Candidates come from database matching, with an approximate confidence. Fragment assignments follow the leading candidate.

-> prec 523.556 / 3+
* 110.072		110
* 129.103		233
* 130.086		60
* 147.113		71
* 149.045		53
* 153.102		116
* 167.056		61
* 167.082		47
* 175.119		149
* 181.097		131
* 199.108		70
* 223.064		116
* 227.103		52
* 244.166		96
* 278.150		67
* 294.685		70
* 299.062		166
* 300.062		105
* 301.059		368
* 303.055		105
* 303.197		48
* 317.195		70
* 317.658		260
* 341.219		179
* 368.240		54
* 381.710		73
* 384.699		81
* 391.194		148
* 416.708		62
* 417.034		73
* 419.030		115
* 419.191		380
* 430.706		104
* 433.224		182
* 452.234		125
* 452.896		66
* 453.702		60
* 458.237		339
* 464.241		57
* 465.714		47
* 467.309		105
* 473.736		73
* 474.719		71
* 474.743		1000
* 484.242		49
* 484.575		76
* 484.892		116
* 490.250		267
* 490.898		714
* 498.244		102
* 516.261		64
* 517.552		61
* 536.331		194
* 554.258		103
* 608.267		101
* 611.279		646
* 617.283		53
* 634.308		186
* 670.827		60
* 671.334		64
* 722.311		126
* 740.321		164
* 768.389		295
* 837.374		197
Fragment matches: 490.898 parent-98^3 | 611.279 y(5) | 419.191 y(7)^2 | 317.658 b(5)-98^2 | 837.374 y(7) | 634.308 b(5)-98 | 740.321 y(6) | 175.119 y(1) | 391.194 y(3) | 722.311 y(6)-18 | 467.309 b(4)-98 | 430.706 b(7)-98^2 | 554.258 y(4) | 517.552 parent-18^3 | 453.702 y(8)-98^2 | 368.240 b(3)-98
Proposed peptide: KRT(+79.97)VS(+79.97)PEGYSER (confidence 99%)
Calculated monoisotopic mass: 1567.6433 Da
Share of listed intensity explained: 36%
Backbone bonds with an ion: 6 of 11
From protein: NK-tumor recognition protein (Nktr, P30415)
Protein's organism: Mus musculus
Observed mass: 1567.646 Da
Order not fixed by the main ion series: K1-S5, S10-E11

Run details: Organism(s): Mus musculus. The study asks how loss of the nuclear-envelope phosphatase CTDNEP1 drives MYC-amplified medulloblastoma. Label-free phosphoproteomics compared primary cerebellar neural progenitor cells from Ctdnep1 conditional knockout mice with control mice to find candidate CTDNEP1 substrates. Sample details: material: cerebellar neural progenitor cells (primary culture); extract: phosphopeptides. Cleaved with trypsin. The peptides were measured on LTQ Orbitrap Elite.